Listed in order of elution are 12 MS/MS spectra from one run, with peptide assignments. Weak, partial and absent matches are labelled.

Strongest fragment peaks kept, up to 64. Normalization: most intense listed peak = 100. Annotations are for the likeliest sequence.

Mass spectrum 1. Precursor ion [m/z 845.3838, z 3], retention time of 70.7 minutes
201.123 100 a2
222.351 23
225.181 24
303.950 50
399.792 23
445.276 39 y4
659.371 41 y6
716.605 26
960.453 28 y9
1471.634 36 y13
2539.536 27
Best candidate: DLPSQGSYTLMQDHEGDVDQGLK via the M+1 peak
P(correct): 45%
Other candidates: DLPSQ[Deamidated]GSYTLMQDHEGDVDQGLK (10%)
Either deamidation, or the instrument picked a heavier isotope.
Observed mass: 2533.130 Da (M+1 peak)

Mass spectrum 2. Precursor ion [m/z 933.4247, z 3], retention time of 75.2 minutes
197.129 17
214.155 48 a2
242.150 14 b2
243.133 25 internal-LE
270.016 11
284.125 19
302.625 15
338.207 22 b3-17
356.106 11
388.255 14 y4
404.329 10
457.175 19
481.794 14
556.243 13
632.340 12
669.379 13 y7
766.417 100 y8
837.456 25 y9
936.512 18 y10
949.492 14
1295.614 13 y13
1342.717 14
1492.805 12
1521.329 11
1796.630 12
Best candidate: QILEMSAEEDN[Deamidated]LEEDDVAPSGHGLAK
P(correct): 40%
Other candidates: Q[Deamidated]ILEMSAEEDNLEEDDVAPSGHGLAK (30%); QILEMSAEEDNLEEDDVAPSGHGLAK via the M+1 peak (20%)
Either deamidation, or the instrument picked a heavier isotope.
Protein match: Zinc finger piccolo-type domain-containing protein (BSN, A0ABI7ZKT6); Protein positions: 847-872; Organism: Felis catus; Observed mass: 2797.252 Da

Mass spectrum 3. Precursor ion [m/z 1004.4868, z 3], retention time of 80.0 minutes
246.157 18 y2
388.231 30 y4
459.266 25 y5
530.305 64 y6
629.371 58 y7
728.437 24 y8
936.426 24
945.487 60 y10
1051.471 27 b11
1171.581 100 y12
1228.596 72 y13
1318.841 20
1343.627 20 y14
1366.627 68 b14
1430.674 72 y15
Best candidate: FRGAGATSSTDSLDTLSN[Deamidated]GPEGC[Carbamidomethyl]VVAAAAAR via the M+1 peak
P(correct): 85%
Modified residues: deamidation on N18 and carbamidomethylation on C23; Protein match: IF rod domain-containing protein (NEFH, A0ABI7ZCU4); Protein positions: 62-92; Organism: Felis catus; Observed mass: 3010.439 Da (M+1 peak); Residues the ladder does not order: F1-D11, S12-D14, T15-L16, P20-E21, G22-C23, A30-R31

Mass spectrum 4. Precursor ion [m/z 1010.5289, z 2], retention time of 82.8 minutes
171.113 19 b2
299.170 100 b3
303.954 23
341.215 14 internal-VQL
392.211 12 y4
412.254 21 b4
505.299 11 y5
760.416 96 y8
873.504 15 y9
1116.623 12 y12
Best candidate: AVQLMASSN[Deamidated]GSVLPSALSASK via the M+1 peak
P(correct): 75%
Other candidates: AVQLMASSNGSVLPSALSASK via the M+2 peak (15%)
Either deamidation, or the instrument picked a heavier isotope.
Protein match: BAR/IMD domain-containing adapter protein 2 (BAIAP2, A0ABI7ZSN9); Protein positions: 240-260; Organism: Felis catus; Observed mass: 2019.043 Da (M+1 peak)

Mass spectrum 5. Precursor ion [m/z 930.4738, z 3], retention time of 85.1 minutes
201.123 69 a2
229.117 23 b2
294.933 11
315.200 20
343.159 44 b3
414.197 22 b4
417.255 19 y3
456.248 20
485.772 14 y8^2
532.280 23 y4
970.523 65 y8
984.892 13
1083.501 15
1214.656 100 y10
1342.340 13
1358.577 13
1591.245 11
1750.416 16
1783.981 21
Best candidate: DINAYNGQEPTEKLPFPIIDDKNR via the M+2 peak
P(correct): 70%
Other candidates: DINAYN[Deamidated]GQEPTEKLPFPIIDDKNR via the M+1 peak (20%)
Either deamidation, or the instrument picked a heavier isotope.
Protein match: Peroxiredoxin-6 (PRDX6, A0ABI7WE97); Protein positions: 107-130; Organism: Felis catus; Observed mass: 2788.400 Da (M+2 peak)

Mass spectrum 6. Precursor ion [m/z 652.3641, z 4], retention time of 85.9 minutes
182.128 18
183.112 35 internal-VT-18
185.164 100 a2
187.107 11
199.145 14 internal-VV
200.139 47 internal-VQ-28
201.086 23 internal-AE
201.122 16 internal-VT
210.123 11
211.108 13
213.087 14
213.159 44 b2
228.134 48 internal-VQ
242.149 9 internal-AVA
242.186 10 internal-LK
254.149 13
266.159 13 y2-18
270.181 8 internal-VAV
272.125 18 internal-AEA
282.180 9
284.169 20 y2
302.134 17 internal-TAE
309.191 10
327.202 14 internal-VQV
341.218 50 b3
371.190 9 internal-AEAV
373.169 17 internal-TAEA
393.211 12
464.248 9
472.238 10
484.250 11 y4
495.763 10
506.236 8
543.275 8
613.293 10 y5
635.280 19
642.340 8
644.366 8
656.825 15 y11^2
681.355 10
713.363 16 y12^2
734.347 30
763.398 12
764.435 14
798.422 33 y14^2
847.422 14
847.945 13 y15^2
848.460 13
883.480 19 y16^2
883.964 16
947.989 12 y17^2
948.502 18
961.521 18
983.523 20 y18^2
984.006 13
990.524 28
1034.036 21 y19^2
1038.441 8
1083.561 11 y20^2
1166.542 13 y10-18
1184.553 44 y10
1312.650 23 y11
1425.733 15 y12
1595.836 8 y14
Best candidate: IVQVVTAEAVAVLKGEQEKEAEHK via the M+1 peak
P(correct): 99%
Modified residues: none; Protein match: Microtubule-associated protein (MAP2, A0ABI7YUH5); Protein positions: 94-117; Organism: Felis catus; Observed mass: 2605.427 Da (M+1 peak); Residues the ladder does not order: I1-V2, A11-V12, G15-K19, A21-E22, H23-K24

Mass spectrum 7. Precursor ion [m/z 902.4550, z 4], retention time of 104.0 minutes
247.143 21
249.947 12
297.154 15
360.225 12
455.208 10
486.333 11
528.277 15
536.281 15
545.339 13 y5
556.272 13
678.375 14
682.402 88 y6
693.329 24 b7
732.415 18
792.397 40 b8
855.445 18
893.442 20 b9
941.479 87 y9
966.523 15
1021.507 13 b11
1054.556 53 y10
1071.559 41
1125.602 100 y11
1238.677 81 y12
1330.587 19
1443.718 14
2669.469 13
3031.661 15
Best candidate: HVGDLGNVTAGKDGVANVSMEDSLIALSGDHSIIGR via the M+2 peak
P(correct): 70%
Other candidates: HVGDLGNVTAGKDGVAN[Deamidated]VSMEDSLIALSGDHSIIGR via the M+1 peak (20%)
Either deamidation, or the instrument picked a heavier isotope.
Observed mass: 3605.791 Da (M+2 peak)

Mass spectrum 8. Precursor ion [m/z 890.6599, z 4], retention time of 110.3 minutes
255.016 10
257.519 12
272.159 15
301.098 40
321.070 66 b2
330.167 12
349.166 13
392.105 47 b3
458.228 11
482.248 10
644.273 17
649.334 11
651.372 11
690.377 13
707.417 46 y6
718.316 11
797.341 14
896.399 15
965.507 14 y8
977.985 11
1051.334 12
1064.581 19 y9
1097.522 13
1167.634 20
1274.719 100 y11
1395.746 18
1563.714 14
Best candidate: C[Carbamidomethyl]C[Carbamidomethyl]ATDDPPAC[Carbamidomethyl]YAHVFDEFKPLVEEPHNLVK via the M+1 peak
P(correct): 60%
Observed mass: 3558.610 Da (M+1 peak)

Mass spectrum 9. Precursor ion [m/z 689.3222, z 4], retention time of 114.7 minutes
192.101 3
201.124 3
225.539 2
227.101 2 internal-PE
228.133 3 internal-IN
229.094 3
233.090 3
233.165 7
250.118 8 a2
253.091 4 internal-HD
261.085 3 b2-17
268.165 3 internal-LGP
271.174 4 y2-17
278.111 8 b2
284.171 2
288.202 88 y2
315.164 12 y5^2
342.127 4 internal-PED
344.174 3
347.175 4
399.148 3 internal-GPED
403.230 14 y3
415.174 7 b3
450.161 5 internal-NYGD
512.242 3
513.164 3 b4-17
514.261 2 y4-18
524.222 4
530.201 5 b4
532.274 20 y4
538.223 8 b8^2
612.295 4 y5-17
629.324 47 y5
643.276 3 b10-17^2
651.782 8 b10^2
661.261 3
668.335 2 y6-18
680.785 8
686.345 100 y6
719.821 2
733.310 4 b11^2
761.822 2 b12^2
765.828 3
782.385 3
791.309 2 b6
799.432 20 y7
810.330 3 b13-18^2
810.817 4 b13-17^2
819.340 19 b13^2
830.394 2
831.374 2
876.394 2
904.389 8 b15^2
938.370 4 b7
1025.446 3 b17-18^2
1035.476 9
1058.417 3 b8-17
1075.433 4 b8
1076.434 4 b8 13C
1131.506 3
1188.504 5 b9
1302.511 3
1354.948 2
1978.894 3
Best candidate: YNHDFNFHINYGDLGFLGPEDLR via the M+1 peak
P(correct): 99%
Modified residues: none; Protein match: Hypoxia up-regulated protein 1 (HYOU1, A0ABI7ZPE1); Protein positions: 487-509; Organism: Felis catus; Observed mass: 2753.260 Da (M+1 peak); Residues the ladder does not order: Y1-N2, F5-N6, L14-G15, L22-R23

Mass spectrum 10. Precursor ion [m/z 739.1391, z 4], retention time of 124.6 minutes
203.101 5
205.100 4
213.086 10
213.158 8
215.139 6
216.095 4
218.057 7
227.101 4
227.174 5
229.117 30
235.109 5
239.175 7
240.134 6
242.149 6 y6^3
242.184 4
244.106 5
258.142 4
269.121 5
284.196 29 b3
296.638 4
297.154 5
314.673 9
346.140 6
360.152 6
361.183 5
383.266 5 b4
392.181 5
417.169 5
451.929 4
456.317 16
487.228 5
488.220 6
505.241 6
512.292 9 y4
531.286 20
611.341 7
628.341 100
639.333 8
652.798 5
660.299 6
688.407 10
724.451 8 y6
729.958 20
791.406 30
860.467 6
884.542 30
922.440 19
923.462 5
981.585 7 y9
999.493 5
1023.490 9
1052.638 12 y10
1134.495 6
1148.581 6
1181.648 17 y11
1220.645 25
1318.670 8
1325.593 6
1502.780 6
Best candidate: VALVLSGC[Carbamidomethyl]GVYDGTELHEASAVLVHLSR via the M+1 peak
P(correct): 90%
Modified residues: carbamidomethylation on C8; Observed mass: 2952.527 Da (M+1 peak); Residues the ladder does not order: V1-L3, L5-H17, S20-V22, L23-V24, H25-R28

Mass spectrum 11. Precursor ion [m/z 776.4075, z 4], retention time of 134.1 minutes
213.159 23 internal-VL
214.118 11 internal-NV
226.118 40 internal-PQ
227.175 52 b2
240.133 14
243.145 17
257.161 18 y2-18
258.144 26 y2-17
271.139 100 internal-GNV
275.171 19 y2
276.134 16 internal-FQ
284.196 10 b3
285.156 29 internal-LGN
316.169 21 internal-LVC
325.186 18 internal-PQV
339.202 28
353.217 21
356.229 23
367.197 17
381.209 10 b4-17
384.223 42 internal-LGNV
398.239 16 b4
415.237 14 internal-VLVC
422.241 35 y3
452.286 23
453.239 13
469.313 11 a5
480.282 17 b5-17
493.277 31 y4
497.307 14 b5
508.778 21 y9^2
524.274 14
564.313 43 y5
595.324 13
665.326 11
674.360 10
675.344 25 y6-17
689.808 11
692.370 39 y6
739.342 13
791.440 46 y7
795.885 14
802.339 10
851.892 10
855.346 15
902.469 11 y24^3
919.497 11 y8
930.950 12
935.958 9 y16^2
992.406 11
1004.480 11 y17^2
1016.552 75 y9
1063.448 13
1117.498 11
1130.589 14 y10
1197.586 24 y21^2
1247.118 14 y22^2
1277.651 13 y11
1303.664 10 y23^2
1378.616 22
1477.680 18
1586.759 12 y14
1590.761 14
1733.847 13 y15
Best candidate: LLGNVLVCVLAHHFGHDFNPQVQAAFQK
P(correct): 99%
Modified residues: none; Observed mass: 3101.601 Da; Residues the ladder does not order: C8-A11, G15-D17, Q27-K28

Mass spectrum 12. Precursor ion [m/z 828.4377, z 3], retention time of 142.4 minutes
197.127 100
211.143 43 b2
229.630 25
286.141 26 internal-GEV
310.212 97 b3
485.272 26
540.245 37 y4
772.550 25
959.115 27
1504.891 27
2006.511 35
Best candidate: IPVLYGEVEKLDESAVTVMFDK via the M+1 peak
P(correct): 60%
Observed mass: 2482.291 Da (M+1 peak)

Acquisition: Sample species: Felis catus. Resource study building a PeptideAtlas of the domestic cat proteome from immortalized feline cell lines, several tissues and serum using DDA proteomics. Tissues come from a single healthy cat, acquired as technical replicate runs; the aim is identification coverage, not comparison between groups. Tissue homogenized in 8 M urea, reduced (TCEP), alkylated (iodoacetamide), trypsin digested, C18 cleaned; nanoLC DDA on Q Exactive HF, mostly 4 h gradients, three replicate runs per tissue. Sample details: material: brain tissue; health: healthy. The enzyme used for digestion was trypsin. Instrument: Q Exactive HF; fragmentation: HCD.